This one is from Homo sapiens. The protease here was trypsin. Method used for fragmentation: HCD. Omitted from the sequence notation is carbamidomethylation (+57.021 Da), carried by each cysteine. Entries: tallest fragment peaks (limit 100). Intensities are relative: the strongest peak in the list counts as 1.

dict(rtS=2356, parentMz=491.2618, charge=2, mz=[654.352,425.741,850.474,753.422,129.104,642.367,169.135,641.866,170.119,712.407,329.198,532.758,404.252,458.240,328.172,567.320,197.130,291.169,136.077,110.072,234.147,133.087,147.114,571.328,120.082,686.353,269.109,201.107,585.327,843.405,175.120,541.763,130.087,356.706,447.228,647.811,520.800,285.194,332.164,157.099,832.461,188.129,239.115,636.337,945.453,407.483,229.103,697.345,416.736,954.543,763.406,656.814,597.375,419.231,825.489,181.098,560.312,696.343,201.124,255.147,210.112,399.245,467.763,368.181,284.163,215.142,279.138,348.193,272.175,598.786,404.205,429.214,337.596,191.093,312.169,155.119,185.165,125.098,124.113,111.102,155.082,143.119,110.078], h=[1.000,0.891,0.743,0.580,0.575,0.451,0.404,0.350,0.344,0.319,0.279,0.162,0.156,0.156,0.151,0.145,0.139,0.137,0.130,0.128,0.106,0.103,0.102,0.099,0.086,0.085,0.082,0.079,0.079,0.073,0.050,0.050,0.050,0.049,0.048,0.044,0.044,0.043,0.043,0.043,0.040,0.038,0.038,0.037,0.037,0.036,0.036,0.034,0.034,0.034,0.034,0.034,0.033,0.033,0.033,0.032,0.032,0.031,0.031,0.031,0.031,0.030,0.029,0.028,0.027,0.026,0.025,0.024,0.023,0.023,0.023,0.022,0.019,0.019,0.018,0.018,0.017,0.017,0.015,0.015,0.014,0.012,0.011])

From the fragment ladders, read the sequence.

Precursor (2+) at m/z 491.2618: neutral mass 980.509 Da.

y series, C-terminal residue first, counted from water plus a proton (19.018):
y1 147.114: +128.096 = K
y2 234.147: +87.033 = S
y3 291.169: +57.022 = G
y4 404.252: +113.083 = L/I
y5 567.320: +163.068 = Y
y6 654.352: +87.032 = S
y7 753.422: +99.070 = V
y8 850.474: +97.052 = P
Intact peptide (MH+) less the final y ion: 131.04 = M

b series from the N-terminal end, starting value H+ (1.007):
b2 229.103: +228.096 = a gap, perhaps D + L/I, or E + V, or M + P, or N + N
b3 328.172: +99.069 = V

Spectrum assigned to MPVSYLGSK (calc. 980.500 Da). Note that the steps do not separate L from I.

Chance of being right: 0.99
Ion assignments:
| m/z | ion |
|---|---|
| 129.104 | y1-H2O |
| 130.087 | y1-NH3 |
| 136.077 | immonium Y |
| 147.114 | y1 |
| 169.135 | int. PV-CO |
| 197.130 | int. PV |
| 201.107 | a2 |
| 229.103 | b2 |
| 234.147 | y2 |
| 284.163 | y5 2+ |
| 291.169 | y3 |
| 328.172 | b3 |
| 404.252 | y4 |
| 416.736 | y8-H2O 2+ |
| 425.741 | y8 2+ |
| 447.228 | int. PVSY |
| 560.312 | int. PVSYL |
| 567.320 | y5 |
| 636.337 | y6-H2O |
| 654.352 | y6 |
| 753.422 | y7 |
| 832.461 | y8-H2O |
| 850.474 | y8 |